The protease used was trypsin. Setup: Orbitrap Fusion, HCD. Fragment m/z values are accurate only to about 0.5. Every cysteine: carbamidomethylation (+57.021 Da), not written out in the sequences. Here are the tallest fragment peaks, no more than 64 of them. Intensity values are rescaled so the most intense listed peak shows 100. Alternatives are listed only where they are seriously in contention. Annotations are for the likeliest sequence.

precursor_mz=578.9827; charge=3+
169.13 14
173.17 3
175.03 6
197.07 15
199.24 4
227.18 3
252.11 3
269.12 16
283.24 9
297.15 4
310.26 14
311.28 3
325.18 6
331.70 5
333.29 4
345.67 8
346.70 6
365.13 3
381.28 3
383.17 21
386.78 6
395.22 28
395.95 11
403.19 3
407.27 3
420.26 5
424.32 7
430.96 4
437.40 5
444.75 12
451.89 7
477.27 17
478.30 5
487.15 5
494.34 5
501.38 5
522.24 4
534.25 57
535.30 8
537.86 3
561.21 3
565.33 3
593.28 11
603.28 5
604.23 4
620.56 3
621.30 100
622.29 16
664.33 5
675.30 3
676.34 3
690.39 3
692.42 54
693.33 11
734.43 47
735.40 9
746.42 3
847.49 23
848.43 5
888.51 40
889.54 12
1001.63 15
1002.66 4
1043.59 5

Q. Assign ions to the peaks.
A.
621.30 → y7
534.25 → y6
692.42 → b6
734.43 → y8
888.51 → b8
395.22 → b7++
847.49 → y9
383.17 → b3
477.27 → y5
269.12 → b2
622.29 → y7 isotope
1001.63 → b9
889.54 → b8 isotope
444.75 → b8++
593.28 → b5
693.33 → b6 isotope
735.40 → y8 isotope
535.30 → y6 isotope
424.32 → y9++
501.38 → b9++
478.30 → y5 isotope
603.28 → y7-H2O
420.26 → y4
1043.59 → y11
848.43 → y9 isotope
333.29 → y3
297.15 → b5++
522.24 → y11++
1002.66 → b9 isotope
565.33 → a5
365.13 → b3-H2O
403.19 → y4-NH3

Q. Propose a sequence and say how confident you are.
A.
1. MHNPIVPVILSGGSGTR	99%

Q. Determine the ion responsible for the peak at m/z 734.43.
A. The peak at m/z 734.43 is y8: the last 8 residues (LSGGSGTR), charge 1+.

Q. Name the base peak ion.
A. m/z 621.30: y7, the last 7 residues (SGGSGTR), charge 1+.

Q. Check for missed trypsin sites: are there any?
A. Zero missed sites.